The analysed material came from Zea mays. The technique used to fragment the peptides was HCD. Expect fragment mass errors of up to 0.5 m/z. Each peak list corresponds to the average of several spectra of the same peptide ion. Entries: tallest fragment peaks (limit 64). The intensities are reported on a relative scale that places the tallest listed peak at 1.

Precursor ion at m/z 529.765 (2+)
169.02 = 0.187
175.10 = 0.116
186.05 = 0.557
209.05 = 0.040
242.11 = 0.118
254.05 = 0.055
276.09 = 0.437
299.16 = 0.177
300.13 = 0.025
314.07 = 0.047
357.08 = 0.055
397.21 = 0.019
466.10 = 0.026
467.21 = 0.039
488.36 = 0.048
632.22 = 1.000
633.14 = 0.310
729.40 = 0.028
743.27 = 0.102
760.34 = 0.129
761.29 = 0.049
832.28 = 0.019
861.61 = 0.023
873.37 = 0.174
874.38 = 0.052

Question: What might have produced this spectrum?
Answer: GQLQPGSDTR
Certainty: firm
Other candidates: n/a

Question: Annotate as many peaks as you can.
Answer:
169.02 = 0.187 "b2-NH3"
175.10 = 0.116 "y1"
186.05 = 0.557 "b2"
209.05 = 0.040 "?"
242.11 = 0.118 "?"
254.05 = 0.055 "?"
276.09 = 0.437 "y2"
299.16 = 0.177 "b3"
300.13 = 0.025 "?"
314.07 = 0.047 "?"
357.08 = 0.055 "?"
397.21 = 0.019 "?"
466.10 = 0.026 "?"
467.21 = 0.039 "?"
488.36 = 0.048 "?"
632.22 = 1.000 "y6"
633.14 = 0.310 "y6 isotope"
729.40 = 0.028 "?"
743.27 = 0.102 "y7-NH3"
760.34 = 0.129 "y7"
761.29 = 0.049 "y7 isotope"
832.28 = 0.019 "?"
861.61 = 0.023 "?"
873.37 = 0.174 "y8"
874.38 = 0.052 "y8 isotope"

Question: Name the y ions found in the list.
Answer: y1, y2, y6, y7 and y8.

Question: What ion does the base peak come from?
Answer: What appears at m/z 632.22 is y6, namely the last 6 residues (PGSDTR), charge 1+.